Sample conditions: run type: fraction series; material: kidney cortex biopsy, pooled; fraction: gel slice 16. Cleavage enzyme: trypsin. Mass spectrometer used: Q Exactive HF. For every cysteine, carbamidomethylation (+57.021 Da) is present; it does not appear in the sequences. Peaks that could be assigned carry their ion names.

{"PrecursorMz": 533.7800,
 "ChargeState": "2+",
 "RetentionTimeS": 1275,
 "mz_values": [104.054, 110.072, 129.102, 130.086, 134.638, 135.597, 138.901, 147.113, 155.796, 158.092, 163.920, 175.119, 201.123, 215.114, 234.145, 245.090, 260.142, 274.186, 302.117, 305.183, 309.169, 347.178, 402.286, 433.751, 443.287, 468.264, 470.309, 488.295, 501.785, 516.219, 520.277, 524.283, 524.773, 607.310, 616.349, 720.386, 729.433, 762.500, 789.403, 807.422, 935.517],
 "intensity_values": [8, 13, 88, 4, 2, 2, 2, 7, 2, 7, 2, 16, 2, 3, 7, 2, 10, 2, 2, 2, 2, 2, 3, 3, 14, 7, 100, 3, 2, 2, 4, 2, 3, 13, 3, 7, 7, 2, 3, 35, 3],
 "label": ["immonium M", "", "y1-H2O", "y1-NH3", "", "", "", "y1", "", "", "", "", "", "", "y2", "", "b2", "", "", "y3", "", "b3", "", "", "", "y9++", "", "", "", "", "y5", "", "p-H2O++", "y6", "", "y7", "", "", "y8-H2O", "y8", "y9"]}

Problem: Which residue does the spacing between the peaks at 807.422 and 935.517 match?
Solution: It works out to 128.095, which fits lysine (K) (residue mass 128.095).

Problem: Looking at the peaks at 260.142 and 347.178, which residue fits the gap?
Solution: The spacing comes out at 87.036. That corresponds to serine (S), residue mass 87.032.

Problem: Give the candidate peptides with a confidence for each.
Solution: MKSLSSQASK [99%]

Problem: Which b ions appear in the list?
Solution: b2 and b3.

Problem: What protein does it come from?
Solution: Fructosamine-3-kinase (FN3K, Q9H479), residues 93 to 102.

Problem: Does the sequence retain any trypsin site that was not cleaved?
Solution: Yes; the enzyme missed 1, after K2.